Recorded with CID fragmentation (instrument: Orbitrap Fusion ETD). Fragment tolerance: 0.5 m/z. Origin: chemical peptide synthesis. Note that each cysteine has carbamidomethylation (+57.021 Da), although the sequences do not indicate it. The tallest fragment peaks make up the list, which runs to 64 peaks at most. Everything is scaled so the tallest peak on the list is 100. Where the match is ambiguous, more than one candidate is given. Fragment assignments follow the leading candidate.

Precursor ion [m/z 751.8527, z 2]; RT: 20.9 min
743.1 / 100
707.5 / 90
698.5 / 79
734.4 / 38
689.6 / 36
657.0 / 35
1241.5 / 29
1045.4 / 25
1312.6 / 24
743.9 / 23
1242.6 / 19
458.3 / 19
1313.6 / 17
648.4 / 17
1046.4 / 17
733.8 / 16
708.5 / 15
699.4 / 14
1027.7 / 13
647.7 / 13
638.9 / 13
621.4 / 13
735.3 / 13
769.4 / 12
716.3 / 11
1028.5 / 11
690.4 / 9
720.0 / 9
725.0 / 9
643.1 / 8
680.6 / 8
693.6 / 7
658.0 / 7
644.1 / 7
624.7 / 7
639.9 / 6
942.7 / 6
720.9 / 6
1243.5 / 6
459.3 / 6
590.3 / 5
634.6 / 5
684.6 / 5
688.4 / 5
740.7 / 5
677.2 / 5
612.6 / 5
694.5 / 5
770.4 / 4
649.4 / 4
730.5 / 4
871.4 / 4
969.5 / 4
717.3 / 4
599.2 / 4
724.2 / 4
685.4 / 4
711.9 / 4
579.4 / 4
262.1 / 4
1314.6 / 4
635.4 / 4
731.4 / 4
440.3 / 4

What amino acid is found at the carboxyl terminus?
Alanine [A].

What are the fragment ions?
262.1,y3
440.3,y5-H2O
458.3,y5
459.3,y5+i
579.4,y12(2+)
621.4,b12(2+)
657.0,b13(2+)
707.5,b14(2+)
716.3,b7-H2O
717.3,b7-H2O+i
734.4,b7
735.3,b7+i
743.1,prec-H2O(2+)
769.4,y8
770.4,y8+i
871.4,b8
969.5,y10
1045.4,b10
1046.4,b10+i
1241.5,b12
1242.6,b12+i
1312.6,b13
1313.6,b13+i

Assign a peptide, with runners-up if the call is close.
{"SEESTTVHSSPVATA": "99%"}